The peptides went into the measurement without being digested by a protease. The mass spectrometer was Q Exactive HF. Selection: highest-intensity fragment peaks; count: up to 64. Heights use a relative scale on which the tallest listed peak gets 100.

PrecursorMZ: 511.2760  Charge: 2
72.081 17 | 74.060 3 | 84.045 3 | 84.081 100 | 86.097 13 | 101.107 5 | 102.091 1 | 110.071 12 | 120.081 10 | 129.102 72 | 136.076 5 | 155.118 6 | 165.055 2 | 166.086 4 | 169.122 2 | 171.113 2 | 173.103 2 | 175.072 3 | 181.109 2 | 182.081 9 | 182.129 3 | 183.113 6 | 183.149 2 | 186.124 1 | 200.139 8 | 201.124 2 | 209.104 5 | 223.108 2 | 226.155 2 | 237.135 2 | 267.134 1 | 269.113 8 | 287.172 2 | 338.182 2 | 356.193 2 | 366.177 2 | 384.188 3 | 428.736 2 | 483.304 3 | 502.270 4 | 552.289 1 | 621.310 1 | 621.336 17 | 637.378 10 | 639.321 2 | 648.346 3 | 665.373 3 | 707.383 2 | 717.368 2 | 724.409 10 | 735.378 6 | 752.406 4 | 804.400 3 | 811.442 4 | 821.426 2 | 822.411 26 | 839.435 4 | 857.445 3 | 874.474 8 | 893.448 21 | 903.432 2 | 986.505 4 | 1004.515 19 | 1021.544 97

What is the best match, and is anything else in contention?
KASNPRTTF (very strong, 99%)

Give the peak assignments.
y1 166.086
y2 267.134
y5 621.336
y6 735.378
y7 822.411
y8 893.448
b2 200.139
b3 287.172
b8^2 428.736
y6-18 717.368
y7-18 804.400
b2-18 182.129
b2-17 183.113
b4-17 384.188
b8-17 839.435
a1 101.107
p-18^2 502.270
p 1021.544
immonium T 74.060
immonium K-17 84.081
immonium F 120.081

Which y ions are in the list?
y1, y2, y5, y6, y7 and y8.